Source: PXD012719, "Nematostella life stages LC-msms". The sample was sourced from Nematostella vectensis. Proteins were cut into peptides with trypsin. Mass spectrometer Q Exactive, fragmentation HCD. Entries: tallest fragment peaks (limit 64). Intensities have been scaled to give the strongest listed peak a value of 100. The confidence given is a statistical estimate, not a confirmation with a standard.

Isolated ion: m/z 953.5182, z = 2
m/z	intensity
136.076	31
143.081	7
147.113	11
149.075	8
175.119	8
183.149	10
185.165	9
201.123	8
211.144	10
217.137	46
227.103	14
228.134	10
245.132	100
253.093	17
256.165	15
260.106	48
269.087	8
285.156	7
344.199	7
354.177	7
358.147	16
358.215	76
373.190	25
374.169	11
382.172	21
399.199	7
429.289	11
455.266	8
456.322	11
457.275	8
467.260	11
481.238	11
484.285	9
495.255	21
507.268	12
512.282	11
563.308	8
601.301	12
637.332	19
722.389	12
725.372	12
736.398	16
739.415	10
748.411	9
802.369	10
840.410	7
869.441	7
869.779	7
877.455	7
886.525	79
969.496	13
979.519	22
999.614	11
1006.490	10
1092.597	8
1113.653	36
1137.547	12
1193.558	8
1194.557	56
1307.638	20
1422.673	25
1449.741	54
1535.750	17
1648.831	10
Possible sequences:
1. MIIVPEMIGSVVGVYNGK: 99%
Formula: C86H144N20O24S2
Monoisotopic mass: 1905.0104 Da
Error: +6.0 ppm
Intensity explained: 36%
Protein match: 40S ribosomal protein S15 (NEMVEDRAFT_v1g181408, A7RS93)
Residues: 87-104
Observed mass: 1905.022 Da
Specificity: one end was not made by the enzyme
Order taken from the database: M1-I2, P5-M7, G9-V11, G13-V14, Y15-G17
Explained peaks: 245.132: b2+, 358.215: b3+, 1449.741: y14+, 217.137: a2+, 136.076: imm(Y), 979.519: y10+, 637.332: y6+, 736.398: y7+, 256.165: internal VVG, 725.372: y14++, 481.238: y4+, 147.113: y1+, 1092.597: y11+